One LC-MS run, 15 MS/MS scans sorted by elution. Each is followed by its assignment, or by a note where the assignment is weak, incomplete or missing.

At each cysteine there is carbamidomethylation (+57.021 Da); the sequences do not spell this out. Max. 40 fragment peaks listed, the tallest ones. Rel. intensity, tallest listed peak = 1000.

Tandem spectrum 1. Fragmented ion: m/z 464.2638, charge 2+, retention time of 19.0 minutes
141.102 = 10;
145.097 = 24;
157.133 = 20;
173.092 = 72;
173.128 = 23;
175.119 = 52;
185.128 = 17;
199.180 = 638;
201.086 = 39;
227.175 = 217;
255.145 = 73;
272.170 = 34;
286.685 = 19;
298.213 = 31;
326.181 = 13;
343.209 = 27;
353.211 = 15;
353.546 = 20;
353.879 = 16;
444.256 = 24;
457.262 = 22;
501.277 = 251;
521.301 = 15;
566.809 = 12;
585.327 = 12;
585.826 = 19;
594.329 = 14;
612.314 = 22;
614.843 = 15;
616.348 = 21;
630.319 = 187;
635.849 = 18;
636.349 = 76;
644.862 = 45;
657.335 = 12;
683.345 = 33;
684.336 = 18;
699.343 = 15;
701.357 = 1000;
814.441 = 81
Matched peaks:
- internal TA-CO, 145.10
- internal IA-CO, 157.13
- internal TA, 173.09
- y1+, 175.12
- internal IA, 185.13
- a2+, 199.18
- internal AE, 201.09
- b2+, 227.18
- y2-NH3+, 255.15
- y2+, 272.17
- b3+, 298.21
- y3-NH3+, 326.18
- y3+, 343.21
- y4+, 444.26
- y5+, 501.28
- b6+, 585.33
- y6-H2O+, 612.31
- y6+, 630.32
- y7-H2O+, 683.35
- y7-NH3+, 684.34
- y7+, 701.36
- y8+, 814.44
Proposed peptides:
* LIAEGTAPR, very strong
Precursor mass error: -5.9 ppm

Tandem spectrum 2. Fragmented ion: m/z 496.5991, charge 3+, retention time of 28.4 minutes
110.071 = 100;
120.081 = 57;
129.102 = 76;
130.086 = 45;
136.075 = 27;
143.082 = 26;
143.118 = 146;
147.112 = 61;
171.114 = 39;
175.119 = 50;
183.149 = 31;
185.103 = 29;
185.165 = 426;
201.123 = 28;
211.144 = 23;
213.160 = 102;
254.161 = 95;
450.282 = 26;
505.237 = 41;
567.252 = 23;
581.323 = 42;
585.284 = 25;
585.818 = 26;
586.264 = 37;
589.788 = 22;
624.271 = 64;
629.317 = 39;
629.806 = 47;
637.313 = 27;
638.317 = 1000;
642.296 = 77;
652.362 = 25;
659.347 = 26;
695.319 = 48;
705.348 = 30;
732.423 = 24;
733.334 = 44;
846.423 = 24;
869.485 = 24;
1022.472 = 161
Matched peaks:
- y1+, 175.12
- internal IP-CO, 183.15
- a2+, 185.17
- internal IP, 211.14
- b2+, 213.16
- internal PR, 254.16
- internal PRPV, 450.28
- y5+, 567.25
- internal PRPVM, 581.32
- y11++, 589.79
- y6+, 624.27
- y12-H2O++, 629.32
- y12-NH3++, 629.81
- y12++, 638.32
- internal PRPVMA, 652.36
- y7+, 695.32
- y10+, 1022.47
Proposed peptides:
* VIPRPVMAGSSSMR, very strong
Precursor mass error: +0.4 ppm

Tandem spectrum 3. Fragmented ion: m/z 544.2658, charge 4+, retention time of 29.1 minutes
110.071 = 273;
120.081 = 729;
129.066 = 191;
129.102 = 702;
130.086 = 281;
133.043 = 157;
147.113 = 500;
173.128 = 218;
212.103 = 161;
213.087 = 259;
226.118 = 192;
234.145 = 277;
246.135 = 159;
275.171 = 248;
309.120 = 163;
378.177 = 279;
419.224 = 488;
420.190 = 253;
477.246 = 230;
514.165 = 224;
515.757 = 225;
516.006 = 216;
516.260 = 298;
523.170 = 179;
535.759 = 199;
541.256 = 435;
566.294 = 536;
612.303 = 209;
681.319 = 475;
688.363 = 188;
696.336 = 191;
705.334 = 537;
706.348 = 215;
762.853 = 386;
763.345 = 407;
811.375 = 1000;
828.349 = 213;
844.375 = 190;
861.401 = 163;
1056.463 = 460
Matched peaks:
- immonium F, 120.08
- y1-H2O+, 129.10
- y1-NH3+, 130.09
- y1+, 147.11
- b2+, 212.10
- internal PD, 213.09
- y2+, 234.15
- b3-NH3+, 309.12
- y4+, 419.22
- internal FGQS, 420.19
- y19++++, 515.76
- y19++++ isotope, 516.01
- y19++++ 2nd isotope, 516.26
- y15+++, 541.26
- y5+, 566.29
- y11++, 612.30
- y6+, 681.32
- y13-H2O++, 696.34
- y13++, 705.33
- y14++, 762.85
- y15++, 811.38
Proposed peptides:
* NPNKVPDGEDRSALDFGQSK, very strong
Precursor mass error: -2.7 ppm

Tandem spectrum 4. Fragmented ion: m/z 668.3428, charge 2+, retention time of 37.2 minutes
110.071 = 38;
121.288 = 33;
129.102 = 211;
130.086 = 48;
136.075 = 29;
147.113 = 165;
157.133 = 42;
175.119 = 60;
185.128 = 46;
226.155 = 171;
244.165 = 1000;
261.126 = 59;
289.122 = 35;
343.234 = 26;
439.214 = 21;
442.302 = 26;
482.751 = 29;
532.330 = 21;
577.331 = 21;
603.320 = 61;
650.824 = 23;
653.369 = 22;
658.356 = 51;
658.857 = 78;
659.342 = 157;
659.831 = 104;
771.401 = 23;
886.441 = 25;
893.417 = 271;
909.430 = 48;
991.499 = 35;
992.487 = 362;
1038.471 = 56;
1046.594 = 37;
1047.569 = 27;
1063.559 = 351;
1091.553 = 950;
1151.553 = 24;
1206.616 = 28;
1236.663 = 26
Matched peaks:
- y1-H2O+, 129.10
- y1-NH3+, 130.09
- immonium Y, 136.08
- y1+, 147.11
- a2+, 157.13
- b2+, 185.13
- y3+, 439.21
- p-H2O++, 659.34
- p-NH3++, 659.83
- y8+, 909.43
- y9+, 1038.47
- y10+, 1151.55
Proposed peptides:
* ALIENADAVYEK, strong
Precursor mass error: -0.6 ppm

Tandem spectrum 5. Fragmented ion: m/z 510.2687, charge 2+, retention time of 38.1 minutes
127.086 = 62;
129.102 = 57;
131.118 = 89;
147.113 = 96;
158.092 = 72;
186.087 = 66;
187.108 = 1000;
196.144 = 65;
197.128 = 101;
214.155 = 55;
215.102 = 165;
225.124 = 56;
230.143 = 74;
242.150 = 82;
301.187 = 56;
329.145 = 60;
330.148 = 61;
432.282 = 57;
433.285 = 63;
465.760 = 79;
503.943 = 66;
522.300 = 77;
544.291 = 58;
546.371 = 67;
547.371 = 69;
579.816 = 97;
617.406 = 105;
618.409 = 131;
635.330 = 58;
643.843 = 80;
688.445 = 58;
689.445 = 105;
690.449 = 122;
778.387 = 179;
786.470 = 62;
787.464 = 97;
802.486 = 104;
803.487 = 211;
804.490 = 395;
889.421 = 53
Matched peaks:
- y1-H2O+, 129.10
- y1+, 147.11
- a2+, 214.16
- b2-NH3+, 225.12
- b2+, 242.15
- y3+, 301.19
- y5+, 544.29
- y7+, 778.39
- y8-NH3+, 889.42
Proposed peptides:
* LQYAGWGPK, strong
Precursor mass error: -0.8 ppm

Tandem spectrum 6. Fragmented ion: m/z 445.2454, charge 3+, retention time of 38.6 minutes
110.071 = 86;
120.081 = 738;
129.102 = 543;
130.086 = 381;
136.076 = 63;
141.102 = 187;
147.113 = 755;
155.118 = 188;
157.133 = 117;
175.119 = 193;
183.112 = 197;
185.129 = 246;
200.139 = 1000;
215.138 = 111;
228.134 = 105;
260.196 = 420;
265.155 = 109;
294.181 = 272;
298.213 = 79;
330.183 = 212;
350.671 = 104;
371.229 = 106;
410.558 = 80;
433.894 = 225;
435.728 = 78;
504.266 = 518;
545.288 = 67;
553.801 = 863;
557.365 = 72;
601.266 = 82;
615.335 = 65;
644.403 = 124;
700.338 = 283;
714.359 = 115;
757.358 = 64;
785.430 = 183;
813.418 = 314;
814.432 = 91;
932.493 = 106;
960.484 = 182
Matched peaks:
- immonium F, 120.08
- y1-H2O+, 129.10
- y1-NH3+, 130.09
- y1+, 147.11
- a2+, 200.14
- b2+, 228.13
- y2+, 294.18
- y8++, 504.27
- y9-NH3++, 545.29
- y9++, 553.80
- a7+, 785.43
- b7+, 813.42
Proposed peptides:
* NIVDRTNNLFK, very strong
Precursor mass error: -0.5 ppm

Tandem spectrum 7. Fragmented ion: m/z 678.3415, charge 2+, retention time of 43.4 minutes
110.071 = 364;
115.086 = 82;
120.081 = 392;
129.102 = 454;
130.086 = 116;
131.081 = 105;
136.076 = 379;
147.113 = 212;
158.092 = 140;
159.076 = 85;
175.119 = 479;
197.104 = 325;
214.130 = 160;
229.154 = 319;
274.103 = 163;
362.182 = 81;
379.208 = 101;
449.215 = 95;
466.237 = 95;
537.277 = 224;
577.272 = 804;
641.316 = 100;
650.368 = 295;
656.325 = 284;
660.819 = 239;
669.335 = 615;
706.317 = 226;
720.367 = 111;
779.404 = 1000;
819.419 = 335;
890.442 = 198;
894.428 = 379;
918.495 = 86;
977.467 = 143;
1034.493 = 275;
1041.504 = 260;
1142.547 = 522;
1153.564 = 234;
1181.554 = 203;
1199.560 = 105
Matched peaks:
- immonium F, 120.08
- internal AS-CO, 131.08
- y1-NH3+, 158.09
- internal AS, 159.08
- y1+, 175.12
- b2-NH3+, 197.10
- b2+, 214.13
- y3-NH3+, 362.18
- y3+, 379.21
- y4-NH3+, 449.22
- y4+, 466.24
- y5+, 537.28
- b5+, 577.27
- y11-NH3++, 641.32
- y6+, 650.37
- p-H2O++, 669.34
- b6+, 706.32
- y7+, 779.40
- b8+, 890.44
- y8+, 894.43
- b9+, 977.47
- b10+, 1034.49
- y9+, 1041.50
- y10+, 1142.55
- a11+, 1153.56
- b11+, 1181.55
Proposed peptides:
* GRTFDEIASGFR, strong
Precursor mass error: +4.0 ppm

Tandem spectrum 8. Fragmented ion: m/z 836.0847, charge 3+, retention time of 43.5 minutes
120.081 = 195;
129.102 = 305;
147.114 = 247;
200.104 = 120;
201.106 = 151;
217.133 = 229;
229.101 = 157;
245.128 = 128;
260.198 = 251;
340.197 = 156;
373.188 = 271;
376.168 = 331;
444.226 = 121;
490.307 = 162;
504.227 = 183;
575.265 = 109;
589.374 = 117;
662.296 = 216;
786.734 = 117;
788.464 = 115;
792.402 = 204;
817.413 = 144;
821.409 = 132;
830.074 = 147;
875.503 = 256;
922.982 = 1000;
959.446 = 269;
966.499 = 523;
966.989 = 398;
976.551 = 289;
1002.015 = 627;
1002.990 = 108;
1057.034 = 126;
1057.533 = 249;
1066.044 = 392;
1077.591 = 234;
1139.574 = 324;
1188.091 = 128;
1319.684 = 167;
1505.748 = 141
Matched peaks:
- immonium F, 120.08
- y1-H2O+, 129.10
- y1+, 147.11
- internal QA, 200.10
- a2+, 201.11
- internal PF-CO, 217.13
- b2+, 229.10
- internal PF, 245.13
- y2+, 260.20
- internal PGGK, 340.20
- internal PFQ, 373.19
- b3+, 376.17
- internal PFQA, 444.23
- y4+, 490.31
- b4+, 504.23
- b5+, 575.27
- y5+, 589.37
- b6+, 662.30
- y7+, 788.46
- y25+++, 792.40
- p-H2O+++, 830.07
- y8+, 875.50
- y20++, 922.98
- b21++, 959.45
- y21++, 966.50
- y9+, 976.55
- y22++, 1002.02
- y23-H2O++, 1057.03
- y23-NH3++, 1057.53
- y23++, 1066.04
- y10+, 1077.59
- y24++, 1139.57
- y25++, 1188.09
- y14+, 1319.68
- y16+, 1505.75
Proposed peptides:
* MPFQASPGGKGEGGGATTSAQVMVIK, very strong
Precursor mass error: -1.3 ppm

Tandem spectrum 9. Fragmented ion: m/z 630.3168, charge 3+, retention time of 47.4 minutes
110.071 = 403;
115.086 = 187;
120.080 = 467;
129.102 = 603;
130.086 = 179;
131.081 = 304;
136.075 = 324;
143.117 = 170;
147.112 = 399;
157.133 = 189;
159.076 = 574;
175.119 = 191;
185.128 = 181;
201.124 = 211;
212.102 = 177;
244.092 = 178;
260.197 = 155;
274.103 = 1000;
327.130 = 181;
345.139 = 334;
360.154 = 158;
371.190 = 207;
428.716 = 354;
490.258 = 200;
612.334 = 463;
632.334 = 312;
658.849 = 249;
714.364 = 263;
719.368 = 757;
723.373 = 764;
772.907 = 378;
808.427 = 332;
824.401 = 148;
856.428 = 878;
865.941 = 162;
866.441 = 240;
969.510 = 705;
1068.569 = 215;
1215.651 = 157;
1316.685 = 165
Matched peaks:
- immonium H, 110.07
- immonium F, 120.08
- a2+, 131.08
- b2+, 159.08
- y1+, 175.12
- internal GDA, 244.09
- b3+, 274.10
- b4-H2O+, 327.13
- b4+, 345.14
- internal SPSV, 371.19
- y8++, 428.72
- y6+, 632.33
- y12++, 658.85
- y13-H2O++, 714.36
- y7+, 719.37
- y13++, 723.37
- y14++, 772.91
- y15++, 808.43
- y8+, 856.43
- y16++, 865.94
- y16++ isotope, 866.44
- y9+, 969.51
- y10+, 1068.57
- y11+, 1215.65
- y12+, 1316.69
Proposed peptides:
* TGDAVETFVLHSSSPSVR, very strong
Precursor mass error: -2.2 ppm

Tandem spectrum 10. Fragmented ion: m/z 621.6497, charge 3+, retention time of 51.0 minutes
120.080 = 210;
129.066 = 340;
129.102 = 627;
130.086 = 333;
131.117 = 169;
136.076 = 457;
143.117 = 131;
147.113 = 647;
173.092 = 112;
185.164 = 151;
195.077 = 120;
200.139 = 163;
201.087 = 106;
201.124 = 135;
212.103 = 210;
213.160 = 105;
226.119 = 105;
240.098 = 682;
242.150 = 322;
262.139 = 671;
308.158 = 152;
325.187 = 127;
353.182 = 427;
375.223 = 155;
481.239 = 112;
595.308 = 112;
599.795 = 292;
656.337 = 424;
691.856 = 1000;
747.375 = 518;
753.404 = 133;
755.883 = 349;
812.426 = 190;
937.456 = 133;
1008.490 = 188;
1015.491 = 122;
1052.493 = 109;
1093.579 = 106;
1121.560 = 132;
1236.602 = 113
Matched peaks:
- immonium F, 120.08
- y1-H2O+, 129.10
- y1-NH3+, 130.09
- immonium Y, 136.08
- y1+, 147.11
- internal SPPA, 353.18
- y3+, 375.22
- b5+, 481.24
- y11++, 599.80
- y12++, 656.34
- y13++, 691.86
- b10+, 937.46
- b13-H2O+, 1236.60
Proposed peptides:
* AQSPPAINASYGPFSVEK, weak
* VGVNIMTCDNEIELKK, very weak

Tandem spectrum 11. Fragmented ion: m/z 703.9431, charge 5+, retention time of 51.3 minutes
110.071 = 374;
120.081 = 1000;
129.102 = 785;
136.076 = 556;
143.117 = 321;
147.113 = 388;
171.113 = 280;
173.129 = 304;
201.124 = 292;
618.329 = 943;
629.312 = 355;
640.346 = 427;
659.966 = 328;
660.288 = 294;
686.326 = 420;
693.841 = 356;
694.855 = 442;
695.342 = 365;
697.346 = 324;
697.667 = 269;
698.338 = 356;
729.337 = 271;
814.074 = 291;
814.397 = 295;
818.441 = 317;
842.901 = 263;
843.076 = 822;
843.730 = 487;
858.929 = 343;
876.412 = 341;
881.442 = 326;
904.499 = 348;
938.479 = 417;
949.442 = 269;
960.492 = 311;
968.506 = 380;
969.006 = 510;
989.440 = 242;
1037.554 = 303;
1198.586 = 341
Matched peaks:
- immonium H, 110.07
- immonium F, 120.08
- immonium Y, 136.08
- y13++, 629.31
- y14++, 693.84
- b6+, 729.34
- y24+++, 814.07
- y16++, 814.40
- y8+, 818.44
- y17++, 842.90
- y25+++, 843.08
- b7+, 876.41
Proposed peptides:
* LQAQCQFLSDGYVAHLGQLEAGSHSHAPSGPPR, strong
Precursor mass error: -0.3 ppm

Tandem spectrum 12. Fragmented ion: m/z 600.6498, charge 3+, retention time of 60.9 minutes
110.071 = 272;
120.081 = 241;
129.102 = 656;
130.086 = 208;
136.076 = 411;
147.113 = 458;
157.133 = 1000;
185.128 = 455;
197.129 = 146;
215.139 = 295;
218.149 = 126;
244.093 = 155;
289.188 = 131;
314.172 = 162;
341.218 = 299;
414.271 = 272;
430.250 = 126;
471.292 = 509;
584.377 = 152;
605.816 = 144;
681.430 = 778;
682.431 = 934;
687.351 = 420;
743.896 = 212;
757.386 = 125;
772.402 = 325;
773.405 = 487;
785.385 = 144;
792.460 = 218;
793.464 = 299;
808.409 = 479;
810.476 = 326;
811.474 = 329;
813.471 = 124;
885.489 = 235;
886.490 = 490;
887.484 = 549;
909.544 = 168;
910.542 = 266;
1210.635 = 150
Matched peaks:
- immonium F, 120.08
- y1-H2O+, 129.10
- y1-NH3+, 130.09
- immonium Y, 136.08
- y1+, 147.11
- a2+, 157.13
- b2+, 185.13
- y2+, 218.15
- y3+, 289.19
- b3+, 314.17
- y11++, 605.82
- y12++, 687.35
- y13++, 743.90
- y14++, 808.41
- y11+, 1210.64
Proposed peptides:
* AIEIYTDMGRFTIAAK, strong
Precursor mass error: -0.7 ppm

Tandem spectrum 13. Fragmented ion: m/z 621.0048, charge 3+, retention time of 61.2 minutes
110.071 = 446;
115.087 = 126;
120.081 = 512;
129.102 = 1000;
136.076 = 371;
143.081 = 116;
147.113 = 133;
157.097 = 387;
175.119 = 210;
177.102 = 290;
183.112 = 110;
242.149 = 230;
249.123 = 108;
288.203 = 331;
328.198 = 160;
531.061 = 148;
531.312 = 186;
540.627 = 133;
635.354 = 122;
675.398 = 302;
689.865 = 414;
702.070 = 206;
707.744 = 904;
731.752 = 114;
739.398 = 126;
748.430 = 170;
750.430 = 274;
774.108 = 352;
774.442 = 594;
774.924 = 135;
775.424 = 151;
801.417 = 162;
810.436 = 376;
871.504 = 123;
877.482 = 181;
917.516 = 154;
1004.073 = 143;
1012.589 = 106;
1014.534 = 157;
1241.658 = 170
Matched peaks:
- immonium H, 110.07
- a2+, 115.09
- immonium F, 120.08
- b2+, 143.08
- y1+, 175.12
- b3+, 242.15
- y15+++, 540.63
- y5+, 635.35
- y12++, 689.87
- y13++, 739.40
- y6+, 748.43
- y14++, 774.92
- y14++ isotope, 775.42
- y15++, 810.44
- y7+, 877.48
- y8+, 1014.53
- y11+, 1241.66
Proposed peptides:
* AAVAAVHGAVHELLEFAR, very strong
Precursor mass error: -4.3 ppm

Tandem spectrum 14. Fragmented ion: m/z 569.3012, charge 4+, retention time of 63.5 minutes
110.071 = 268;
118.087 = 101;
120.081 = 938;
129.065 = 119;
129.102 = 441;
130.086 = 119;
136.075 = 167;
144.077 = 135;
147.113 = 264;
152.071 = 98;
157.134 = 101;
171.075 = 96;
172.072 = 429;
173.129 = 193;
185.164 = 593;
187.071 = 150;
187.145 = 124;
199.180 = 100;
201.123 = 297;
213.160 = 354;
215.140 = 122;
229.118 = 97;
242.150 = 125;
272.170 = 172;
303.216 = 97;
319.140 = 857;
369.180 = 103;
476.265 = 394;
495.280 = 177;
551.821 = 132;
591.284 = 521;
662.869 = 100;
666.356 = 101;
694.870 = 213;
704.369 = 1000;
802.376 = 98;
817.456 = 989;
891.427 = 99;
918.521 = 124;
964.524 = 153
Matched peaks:
- y1-H2O+, 129.10
- y1-NH3+, 130.09
- y1+, 147.11
- a2+, 185.16
- b2+, 213.16
- internal LAG, 242.15
- y2+, 303.22
- y9++, 495.28
- y10++, 551.82
- y13-CH4SO++, 662.87
- y12++, 666.36
- y13++, 694.87
- y8+, 918.52
Proposed peptides:
* VIESTQDLGNDLAGVM(ox)ALQRK, strong
Precursor mass error: +3.1 ppm

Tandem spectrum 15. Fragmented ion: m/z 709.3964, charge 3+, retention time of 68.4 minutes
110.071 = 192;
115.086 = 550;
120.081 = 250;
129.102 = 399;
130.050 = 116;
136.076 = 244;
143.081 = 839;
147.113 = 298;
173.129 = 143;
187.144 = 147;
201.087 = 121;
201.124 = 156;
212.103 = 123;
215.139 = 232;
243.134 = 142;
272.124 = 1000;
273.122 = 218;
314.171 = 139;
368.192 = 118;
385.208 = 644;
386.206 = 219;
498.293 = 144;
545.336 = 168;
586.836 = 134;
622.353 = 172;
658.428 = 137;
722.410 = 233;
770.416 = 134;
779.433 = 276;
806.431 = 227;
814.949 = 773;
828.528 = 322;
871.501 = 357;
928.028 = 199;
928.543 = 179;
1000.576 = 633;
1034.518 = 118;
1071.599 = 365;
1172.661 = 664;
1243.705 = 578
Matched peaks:
- a2+, 115.09
- y1-H2O+, 129.10
- b2+, 143.08
- y1+, 147.11
- internal SL-CO, 173.13
- internal AE, 201.09
- internal SL, 201.12
- internal EL-CO, 215.14
- internal EL, 243.13
- b3+, 272.12
- internal AEL, 314.17
- b4+, 385.21
- internal IANS, 386.21
- b5+, 498.29
- y4+, 545.34
- y11++, 586.84
- y12++, 622.35
- y5+, 658.43
- y14++, 722.41
- y15++, 779.43
- y16-NH3++, 806.43
- y16++, 814.95
- y7+, 828.53
- y17++, 871.50
- y18++, 928.03
- y9+, 1000.58
- y11+, 1172.66
- y12+, 1243.71
Proposed peptides:
* AAELIANSLATAGDGLIELRK, very strong
Precursor mass error: -3.2 ppm

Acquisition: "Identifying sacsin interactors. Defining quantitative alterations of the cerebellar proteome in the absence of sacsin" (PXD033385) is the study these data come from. The study covers Homo sapiens and Mus musculus. Recorded for this sample: strain: C57BL/6; material: cerebellum; genotype: Sacs knockout; extract: whole tissue lysate (8 M urea); method: Orbitrap Exploris 480. Cleavage enzyme: trypsin. Precursors were fragmented using HCD.